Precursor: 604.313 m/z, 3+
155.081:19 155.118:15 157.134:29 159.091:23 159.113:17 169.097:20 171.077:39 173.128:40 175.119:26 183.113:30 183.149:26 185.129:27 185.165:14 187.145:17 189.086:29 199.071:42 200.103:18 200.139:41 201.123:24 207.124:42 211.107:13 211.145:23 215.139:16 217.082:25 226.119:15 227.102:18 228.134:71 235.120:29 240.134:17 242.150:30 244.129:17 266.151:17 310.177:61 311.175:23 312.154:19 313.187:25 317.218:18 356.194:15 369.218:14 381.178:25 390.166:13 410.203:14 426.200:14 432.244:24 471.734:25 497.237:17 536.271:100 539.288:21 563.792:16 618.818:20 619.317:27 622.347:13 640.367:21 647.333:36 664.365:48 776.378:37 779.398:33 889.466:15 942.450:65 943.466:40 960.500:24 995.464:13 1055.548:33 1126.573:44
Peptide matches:
* ESLNLQALYDKPEYK, 99%
Chemical formula: C82H127N19O27; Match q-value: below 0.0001; Protein: Phosphomethylpyrimidine synthase (thiC, Q1LS28); Taxon: Cupriavidus metallidurans; Order taken from the database: E1-S2, L3-Q6, P12-E13, Y14-K15
Fragment matches: 310.177 y2, 536.271 y4, 664.365 y5, 779.398 y6, 942.450 y7, 471.734 y7^2+, 1055.548 y8, 1126.573 y9, 563.792 y9^2+, 217.082 b2, 211.107 y3-H2O^2+, 647.333 y5-NH3, 618.818 y10-H2O^2+, 619.317 y10-NH3^2+, 199.071 b2-H2O, 312.154 b3-H2O, 426.200 b4-H2O, 539.288 b5-H2O, 189.086 a2, 313.187 internal LQA, 356.194 internal NLQ, 390.166 internal PEY

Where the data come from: The sample derives from Cupriavidus metallidurans CH34. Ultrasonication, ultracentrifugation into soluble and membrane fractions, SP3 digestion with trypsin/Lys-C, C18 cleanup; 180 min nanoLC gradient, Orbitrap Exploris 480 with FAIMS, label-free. Conditions of this sample: medium: Tris-buffered mineral salt medium with sodium gluconate. Cleavage enzyme: trypsin. Spectra were recorded on Orbitrap Exploris 480 using HCD fragmentation.